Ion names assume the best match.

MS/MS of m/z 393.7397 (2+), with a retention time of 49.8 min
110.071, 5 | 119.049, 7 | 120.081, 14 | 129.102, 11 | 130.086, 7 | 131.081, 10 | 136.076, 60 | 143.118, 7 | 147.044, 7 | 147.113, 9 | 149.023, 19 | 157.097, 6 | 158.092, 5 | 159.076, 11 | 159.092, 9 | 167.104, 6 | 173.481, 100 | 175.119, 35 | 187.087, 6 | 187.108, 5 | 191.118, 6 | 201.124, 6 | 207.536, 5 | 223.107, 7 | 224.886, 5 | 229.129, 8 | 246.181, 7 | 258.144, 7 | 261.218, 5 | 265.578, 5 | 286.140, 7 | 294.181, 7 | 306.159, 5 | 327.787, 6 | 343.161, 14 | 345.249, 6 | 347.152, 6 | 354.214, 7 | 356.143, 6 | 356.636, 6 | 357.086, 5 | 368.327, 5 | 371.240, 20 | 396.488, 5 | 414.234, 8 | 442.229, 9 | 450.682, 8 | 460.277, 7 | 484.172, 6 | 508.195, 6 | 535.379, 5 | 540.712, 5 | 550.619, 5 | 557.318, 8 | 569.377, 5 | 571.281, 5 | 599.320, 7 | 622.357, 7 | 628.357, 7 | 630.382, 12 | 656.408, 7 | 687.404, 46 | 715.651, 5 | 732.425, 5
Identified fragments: 147.113 y(1) +K, 246.181 y(2) +V, 345.249 y(3) +V, 460.277 y(4) +D, 630.382 y(6) +GL, 687.404 y(7) +G, 157.097 b(2) +VG, 442.229 b(5) +GLD, 130.086 y(1)-NH3, 622.357 b(7)-H2O, 129.102 a(2), 414.234 a(5)
Call: VGGLDVVK (99%)
Elemental formula: C35H63N9O11
Bonds covered: 6 of 7
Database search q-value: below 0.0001
From protein: Globin (CHLRE_16g662750v5, A0A2K3CTN8)
Location: 56-63
Taxon: Chlamydomonas reinhardtii

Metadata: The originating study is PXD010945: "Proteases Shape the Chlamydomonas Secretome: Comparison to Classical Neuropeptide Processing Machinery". Sample organism: Chlamydomonas reinhardtii. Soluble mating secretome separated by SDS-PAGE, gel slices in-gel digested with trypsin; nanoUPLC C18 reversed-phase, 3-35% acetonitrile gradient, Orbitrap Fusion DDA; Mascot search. Recorded for this sample: material: soluble secretome of mating gametes; extract: SDS-PAGE gel slice, tryptic digest. Cleaved with trypsin. Note that the data were acquired on Orbitrap Fusion with HCD fragmentation.